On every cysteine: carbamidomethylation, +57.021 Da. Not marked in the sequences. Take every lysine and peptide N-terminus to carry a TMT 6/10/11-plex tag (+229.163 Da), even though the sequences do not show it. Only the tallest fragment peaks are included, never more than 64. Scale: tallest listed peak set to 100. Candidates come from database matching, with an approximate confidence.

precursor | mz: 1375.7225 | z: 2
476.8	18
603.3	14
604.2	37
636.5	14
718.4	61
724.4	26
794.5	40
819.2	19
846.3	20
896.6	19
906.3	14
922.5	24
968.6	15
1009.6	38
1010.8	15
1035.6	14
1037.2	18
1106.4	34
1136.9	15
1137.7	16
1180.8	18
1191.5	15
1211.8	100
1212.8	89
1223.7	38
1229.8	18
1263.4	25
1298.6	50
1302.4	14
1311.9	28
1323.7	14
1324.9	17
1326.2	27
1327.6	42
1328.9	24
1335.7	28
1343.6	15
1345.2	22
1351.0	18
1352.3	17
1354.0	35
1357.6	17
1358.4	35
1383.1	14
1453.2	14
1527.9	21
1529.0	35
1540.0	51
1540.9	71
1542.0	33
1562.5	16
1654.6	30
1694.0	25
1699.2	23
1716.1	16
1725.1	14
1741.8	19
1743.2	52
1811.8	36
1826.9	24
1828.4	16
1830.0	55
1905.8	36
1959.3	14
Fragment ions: 636.5 y3 | 794.5 y5 | 922.5 y6 | 1035.6 y7 | 1136.9 y8 | 1223.7 y9 | 1324.9 y10 | 1540.0 y12 | 1654.6 y13 | 1741.8 y14 | 604.2 b3 | 718.4 b4 | 846.3 b5 | 1009.6 b6 | 1211.8 b8 | 1298.6 b9 | 1527.9 b11 | 819.2 y13-H2O^2 | 1811.8 b14-NH3 | 1212.8 b8 isotope
Interpretation: FVQNQYSDSQTSTIQASFLK (confidence 0.99)
Modifications: only the fixed ones; Chemical formula: C117[13C]8H194N28[15N]2O39; Backbone bonds with an ion: 14 of 19; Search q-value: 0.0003; Source protein: Ras-related protein Rab-21 (PAPYR_3603, A0ABQ8UM07); Observed mass: 2749.430 Da

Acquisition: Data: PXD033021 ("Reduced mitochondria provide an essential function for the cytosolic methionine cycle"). Source organism: Paratrimastix pyriformis. Sample details: material: cells; tmt channels: differential centrifugation subcellular fractions (LOPIT). Proteolytic enzyme: trypsin. These are CID spectra acquired on Orbitrap Fusion. Fragment masses are of low resolution, good to about 0.5 m/z.